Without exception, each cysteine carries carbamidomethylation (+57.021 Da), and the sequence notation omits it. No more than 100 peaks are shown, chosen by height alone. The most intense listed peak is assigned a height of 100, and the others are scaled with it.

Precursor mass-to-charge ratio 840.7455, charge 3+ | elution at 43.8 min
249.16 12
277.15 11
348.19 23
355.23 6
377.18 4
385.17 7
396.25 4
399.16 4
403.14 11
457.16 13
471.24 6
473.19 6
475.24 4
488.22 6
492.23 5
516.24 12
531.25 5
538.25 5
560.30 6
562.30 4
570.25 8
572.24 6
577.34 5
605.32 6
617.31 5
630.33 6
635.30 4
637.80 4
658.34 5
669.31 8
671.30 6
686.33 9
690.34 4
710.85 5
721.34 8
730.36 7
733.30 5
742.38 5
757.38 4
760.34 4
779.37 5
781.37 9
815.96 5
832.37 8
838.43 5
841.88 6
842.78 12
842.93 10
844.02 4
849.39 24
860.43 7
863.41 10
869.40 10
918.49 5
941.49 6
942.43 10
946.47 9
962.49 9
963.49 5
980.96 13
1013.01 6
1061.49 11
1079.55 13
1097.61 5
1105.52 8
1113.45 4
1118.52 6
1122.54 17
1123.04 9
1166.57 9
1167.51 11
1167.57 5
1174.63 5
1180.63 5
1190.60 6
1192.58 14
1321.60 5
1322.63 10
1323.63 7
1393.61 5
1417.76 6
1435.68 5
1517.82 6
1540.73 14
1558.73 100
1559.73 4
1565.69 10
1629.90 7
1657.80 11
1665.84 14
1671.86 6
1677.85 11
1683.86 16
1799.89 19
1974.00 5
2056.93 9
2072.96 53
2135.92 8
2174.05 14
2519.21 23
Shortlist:
  YIAVNCGAIPEGTIDSELFGHEK (strong, 90%)
Mods: only the fixed ones
Elemental formula: C111H170N28O37S
Theoretical neutral mass: 2519.2002 Da
Error: +5.7 ppm
Explained intensity: 34%
Bonds covered: 8 of 22
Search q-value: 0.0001
Order not shown by the fragments: Y1-I2, V4-C6, G7-A8, P10-I14, S16-L18, F19-K23
Explained peaks: y5 at 617.31; y8 at 946.47; y9 at 1061.49; y9++ at 531.25; y14 at 1558.73; y17 at 1799.89; y21++ at 1122.54; b2 at 277.15; b3 at 348.19; b6 at 721.34; b8 at 849.39; b9 at 962.49; y14-H2O at 1540.73; y16-NH3++ at 863.41; y19-NH3 at 2056.93; b7-H2O at 760.34; b8-NH3 at 832.37; a2 at 249.16; PEGT internal at 385.17; b9 isotope at 963.49; y21++ isotope at 1123.04; y14 isotope at 1559.73

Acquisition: The biological source of the sample is Flavobacterium johnsoniae. Proteins were digested with trypsin. The measurements were made on timsTOF Pro.